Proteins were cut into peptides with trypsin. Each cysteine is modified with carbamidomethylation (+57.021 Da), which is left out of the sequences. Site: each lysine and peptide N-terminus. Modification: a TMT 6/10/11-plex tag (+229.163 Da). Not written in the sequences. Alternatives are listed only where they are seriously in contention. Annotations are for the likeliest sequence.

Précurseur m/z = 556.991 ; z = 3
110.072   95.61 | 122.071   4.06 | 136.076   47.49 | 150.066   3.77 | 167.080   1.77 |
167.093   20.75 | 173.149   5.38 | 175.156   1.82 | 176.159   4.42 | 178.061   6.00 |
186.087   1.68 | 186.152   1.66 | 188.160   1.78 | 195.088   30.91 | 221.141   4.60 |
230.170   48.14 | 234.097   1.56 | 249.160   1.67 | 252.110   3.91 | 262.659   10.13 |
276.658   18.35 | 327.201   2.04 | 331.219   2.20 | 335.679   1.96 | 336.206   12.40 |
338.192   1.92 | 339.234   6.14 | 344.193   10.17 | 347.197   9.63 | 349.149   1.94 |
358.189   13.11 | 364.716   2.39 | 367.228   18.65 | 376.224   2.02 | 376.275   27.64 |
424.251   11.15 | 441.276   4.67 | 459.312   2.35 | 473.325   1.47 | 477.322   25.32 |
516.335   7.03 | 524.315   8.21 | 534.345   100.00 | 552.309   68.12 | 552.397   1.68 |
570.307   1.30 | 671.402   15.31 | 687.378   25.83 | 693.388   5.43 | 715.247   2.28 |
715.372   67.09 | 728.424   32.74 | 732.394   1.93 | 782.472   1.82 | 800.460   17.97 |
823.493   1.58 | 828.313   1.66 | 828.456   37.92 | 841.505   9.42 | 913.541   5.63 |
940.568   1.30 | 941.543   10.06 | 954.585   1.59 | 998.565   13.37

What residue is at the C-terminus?
Lysine, K.

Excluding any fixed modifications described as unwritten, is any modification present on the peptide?
No reportable modification.

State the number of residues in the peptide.
It contains 11 residues.

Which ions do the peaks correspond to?
534.345: y_3
110.072: immonium H
552.309: b_3
715.372: b_4
230.170: cleaved tag
136.076: immonium Y
828.456: b_5
728.424: y_5
195.088: int(GH)
376.275: y_1
687.378: a_4
477.322: y_2
167.093: int(GH-CO)
367.228: b_1
276.658: b_3++
800.460: a_5
671.402: y_4
998.565: b_7
358.189: b_4++
336.206: y_4++
424.251: b_2
941.543: b_6
841.505: y_6
524.315: a_3
516.335: y_3-H2O
339.234: a_1
913.541: a_6
252.110: int(GHG)
364.716: y_5++
459.312: y_2-H2O
327.201: y_4-H2O++
349.149: int(GQY)
186.087: int(GQ)
954.585: y_7
823.493: y_6-H2O

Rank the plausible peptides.
  HGQYLIGHGTK - 99%

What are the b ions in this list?
b1, b2, b3, b4, b5, b6 and b7.